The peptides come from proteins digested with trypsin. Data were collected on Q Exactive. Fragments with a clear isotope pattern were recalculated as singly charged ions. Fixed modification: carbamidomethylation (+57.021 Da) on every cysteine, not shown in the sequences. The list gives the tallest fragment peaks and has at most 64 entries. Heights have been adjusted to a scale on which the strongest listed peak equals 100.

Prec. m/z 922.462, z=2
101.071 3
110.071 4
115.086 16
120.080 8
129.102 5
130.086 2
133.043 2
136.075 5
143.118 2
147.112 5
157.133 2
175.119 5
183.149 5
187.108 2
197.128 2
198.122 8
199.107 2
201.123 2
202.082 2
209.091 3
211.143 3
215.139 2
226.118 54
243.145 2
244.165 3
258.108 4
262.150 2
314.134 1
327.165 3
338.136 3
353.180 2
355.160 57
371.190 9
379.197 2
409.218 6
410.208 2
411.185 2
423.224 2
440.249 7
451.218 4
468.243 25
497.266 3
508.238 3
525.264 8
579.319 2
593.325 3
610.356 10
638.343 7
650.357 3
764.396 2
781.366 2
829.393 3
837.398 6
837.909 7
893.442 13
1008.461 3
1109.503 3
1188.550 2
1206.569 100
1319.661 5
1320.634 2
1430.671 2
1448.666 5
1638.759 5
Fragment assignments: [(175.119, "y1"), (262.150, "y2"), (409.218, "y3"), (579.319, "y5"), (650.357, "y6"), (764.396, "y7"), (893.442, "y8"), (1008.461, "y9"), (1109.503, "y10"), (1206.569, "y11"), (1319.661, "y12"), (1448.666, "y13"), (837.398, "y15^2"), (525.264, "b5"), (638.343, "b6"), (1188.550, "y11-H2O"), (1430.671, "y13-H2O"), (379.197, "b4-NH3"), (508.238, "b5-NH3"), (143.118, "a2"), (497.266, "a5"), (610.356, "a6"), (314.134, "int. PTD"), (353.180, "int. QEL-H2O"), (355.160, "int. PQE"), (371.190, "int. QEL"), (468.243, "int. LPQE"), (101.071, "imm(Q)"), (120.080, "imm(F)")]
Best match: GLPQELPTDENAGIFSR [very strong]
Modified residues: none
Chemical formula: C80H126N22O28
Share of listed intensity explained: 63%
Backbone bonds with an ion: 13 of 16
Measured neutral mass: 1842.909 Da
Stretches of unproven order: G1-L2, P3-Q4, G13-I14